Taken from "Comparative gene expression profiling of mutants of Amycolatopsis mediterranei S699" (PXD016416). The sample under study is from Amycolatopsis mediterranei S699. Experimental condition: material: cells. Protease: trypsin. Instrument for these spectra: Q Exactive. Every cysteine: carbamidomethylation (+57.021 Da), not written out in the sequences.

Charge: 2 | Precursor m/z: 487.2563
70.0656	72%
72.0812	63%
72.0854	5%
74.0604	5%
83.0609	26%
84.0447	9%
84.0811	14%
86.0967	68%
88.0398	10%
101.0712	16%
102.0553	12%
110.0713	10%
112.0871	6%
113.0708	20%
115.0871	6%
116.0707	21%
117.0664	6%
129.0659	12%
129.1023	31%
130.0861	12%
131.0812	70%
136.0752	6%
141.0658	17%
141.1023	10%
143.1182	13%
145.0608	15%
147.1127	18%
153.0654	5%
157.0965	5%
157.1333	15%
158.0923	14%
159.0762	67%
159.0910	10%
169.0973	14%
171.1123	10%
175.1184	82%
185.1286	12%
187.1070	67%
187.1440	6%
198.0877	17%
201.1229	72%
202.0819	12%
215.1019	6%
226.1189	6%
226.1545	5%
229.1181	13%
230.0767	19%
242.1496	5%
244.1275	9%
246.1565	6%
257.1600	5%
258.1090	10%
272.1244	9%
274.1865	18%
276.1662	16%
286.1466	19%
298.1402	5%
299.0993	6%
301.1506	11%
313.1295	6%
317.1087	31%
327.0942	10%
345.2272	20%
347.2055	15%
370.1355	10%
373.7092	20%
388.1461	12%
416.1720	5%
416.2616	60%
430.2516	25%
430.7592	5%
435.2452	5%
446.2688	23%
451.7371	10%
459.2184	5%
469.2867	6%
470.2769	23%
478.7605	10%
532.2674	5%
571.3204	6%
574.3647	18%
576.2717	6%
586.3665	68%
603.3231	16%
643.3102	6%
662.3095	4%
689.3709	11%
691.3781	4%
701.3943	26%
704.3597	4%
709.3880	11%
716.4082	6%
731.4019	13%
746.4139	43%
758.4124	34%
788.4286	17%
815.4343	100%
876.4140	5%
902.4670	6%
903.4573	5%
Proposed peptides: {"ASGGDVAAAVR": "high"}
Theoretical neutral mass: 972.4989 Da
Precursor error: -0.8 ppm
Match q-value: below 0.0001
Source protein: Siderophore-interacting protein (RAM_34115, A0A9R0UBX9)
Location: 179-189
Annotated peaks: 175.1184 [y1 +R] | 274.1865 [y2 +V] | 345.2272 [y3 +A] | 416.2616 [y4 +A] | 586.3665 [y6 +VA] | 701.3943 [y7 +D] | 758.4124 [y8 +G] | 815.4343 [y9 +G] | 902.4670 [y10 +S] | 451.7371 [y10(2+)] | 159.0762 [b2 +AS] | 388.1461 [b5 +GGD] | 158.0923 [y1-NH3] | 257.1600 [y2-NH3] | 141.0658 [b2-H2O] | 198.0877 [b3-H2O] | 370.1355 [b5-H2O] | 131.0812 [a2] | 202.0819 [SGG internal] | 230.0767 [GGD internal] | 242.1496 [VAA internal] | 272.1244 [GDV internal] | 317.1087 [SGGD internal] | 72.0812 [immonium V] | 88.0398 [immonium D] | 112.0871 [immonium R-NH3]
Another precursor seems to contribute: DLGDKVTAR, charge 2, m/z 487.77; its peaks: 229.1181 [b2] | 246.1565 [y2] | 347.2055 [y3] | 446.2688 [y4] | 574.3647 [y5] | 746.4139 [y7]